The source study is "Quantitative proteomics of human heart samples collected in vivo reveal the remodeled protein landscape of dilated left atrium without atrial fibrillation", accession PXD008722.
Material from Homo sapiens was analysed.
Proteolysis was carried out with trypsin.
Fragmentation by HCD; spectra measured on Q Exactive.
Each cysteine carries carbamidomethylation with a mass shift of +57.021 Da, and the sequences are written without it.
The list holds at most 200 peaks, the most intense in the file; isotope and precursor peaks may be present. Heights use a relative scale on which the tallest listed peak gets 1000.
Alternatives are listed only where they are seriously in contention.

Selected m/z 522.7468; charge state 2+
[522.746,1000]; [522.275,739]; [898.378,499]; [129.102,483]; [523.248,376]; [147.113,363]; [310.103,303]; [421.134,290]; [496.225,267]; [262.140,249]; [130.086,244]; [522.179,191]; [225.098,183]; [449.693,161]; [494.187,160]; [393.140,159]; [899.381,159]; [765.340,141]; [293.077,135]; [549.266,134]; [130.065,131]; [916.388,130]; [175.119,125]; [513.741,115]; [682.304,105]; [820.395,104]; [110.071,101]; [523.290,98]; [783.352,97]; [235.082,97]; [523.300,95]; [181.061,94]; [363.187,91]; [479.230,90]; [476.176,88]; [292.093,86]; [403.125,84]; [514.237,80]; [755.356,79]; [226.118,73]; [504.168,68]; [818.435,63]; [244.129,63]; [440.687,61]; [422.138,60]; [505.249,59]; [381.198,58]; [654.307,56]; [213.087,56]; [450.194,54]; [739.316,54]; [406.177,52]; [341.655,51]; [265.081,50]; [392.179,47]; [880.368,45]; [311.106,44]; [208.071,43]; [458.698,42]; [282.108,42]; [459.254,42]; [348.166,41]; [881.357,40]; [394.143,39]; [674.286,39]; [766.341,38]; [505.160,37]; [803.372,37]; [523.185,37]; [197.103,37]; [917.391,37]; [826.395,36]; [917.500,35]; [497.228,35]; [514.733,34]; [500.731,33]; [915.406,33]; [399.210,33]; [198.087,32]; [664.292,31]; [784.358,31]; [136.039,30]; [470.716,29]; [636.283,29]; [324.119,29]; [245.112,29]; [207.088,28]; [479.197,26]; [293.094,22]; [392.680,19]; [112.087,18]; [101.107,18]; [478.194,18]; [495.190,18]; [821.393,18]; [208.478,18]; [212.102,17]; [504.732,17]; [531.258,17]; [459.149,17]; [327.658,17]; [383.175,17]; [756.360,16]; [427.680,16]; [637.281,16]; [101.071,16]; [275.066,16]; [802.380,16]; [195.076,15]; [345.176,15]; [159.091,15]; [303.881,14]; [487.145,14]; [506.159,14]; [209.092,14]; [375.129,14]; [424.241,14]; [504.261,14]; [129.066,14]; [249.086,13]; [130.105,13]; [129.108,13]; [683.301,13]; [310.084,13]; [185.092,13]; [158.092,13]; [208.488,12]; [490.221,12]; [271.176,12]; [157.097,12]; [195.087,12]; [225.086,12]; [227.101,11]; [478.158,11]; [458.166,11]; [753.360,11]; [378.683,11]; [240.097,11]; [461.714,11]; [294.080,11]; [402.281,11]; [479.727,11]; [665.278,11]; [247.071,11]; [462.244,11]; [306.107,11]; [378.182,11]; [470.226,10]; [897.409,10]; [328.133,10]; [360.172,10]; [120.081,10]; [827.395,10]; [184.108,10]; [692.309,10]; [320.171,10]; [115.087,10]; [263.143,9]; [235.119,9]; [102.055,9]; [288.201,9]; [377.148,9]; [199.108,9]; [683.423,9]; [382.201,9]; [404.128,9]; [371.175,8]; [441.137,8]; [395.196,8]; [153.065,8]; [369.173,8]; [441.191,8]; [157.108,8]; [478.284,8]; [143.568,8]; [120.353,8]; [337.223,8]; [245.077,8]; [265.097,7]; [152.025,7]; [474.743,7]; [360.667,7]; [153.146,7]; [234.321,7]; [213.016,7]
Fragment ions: 101.107 (Imm-K), 110.071 (Imm-H), 112.087 (Imm-R-NH3), 129.102 (y1-H2O), 130.086 (y1-NH3), 147.113 (y1), 159.091 (Imm-W), 197.103 (a2), 207.088 (b2-H2O), 225.098 (b2), 244.129 (y2-H2O), 245.112 (y2-NH3), 262.140 (y2), 263.143 (y2+i), 341.655 (b5^2), 345.176 (y3-H2O), 363.187 (y3), 381.198 (b3), 382.201 (b3+i), 383.175 (b6-H2O^2), 392.179 (b6^2), 392.680 (b6^2+i), 440.687 (b7-H2O^2), 441.191 (b7-H2O^2+i), 449.693 (b7^2), 450.194 (b7^2+i), 470.226 (y7-H2O^2), 470.716 (y7-NH3^2), 479.197 (b4-NH3), 479.230 (y7^2), 496.225 (b4), 497.228 (b4+i), 513.741 (precursor-H2O^2), 514.237 (precursor-NH3^2), 522.746 (precursor^2), 523.248 (precursor^2+i), 531.258 (y4-H2O), 549.266 (y4), 654.307 (a5), 664.292 (y5), 665.278 (b5-NH3), 682.304 (b5), 755.356 (a6), 756.360 (a6+i), 765.340 (b6-H2O), 766.341 (b6-H2O+i), 783.352 (b6), 784.358 (b6+i), 802.380 (y6-H2O), 803.372 (y6-NH3), 820.395 (y6), 821.393 (y6+i), 880.368 (b7-H2O), 881.357 (b7-NH3), 898.378 (b7), 899.381 (b7+i)
Best match: SHRDWTDK (99%)
Modified residues: none | Species: Homo sapiens | Stretches of unproven order: none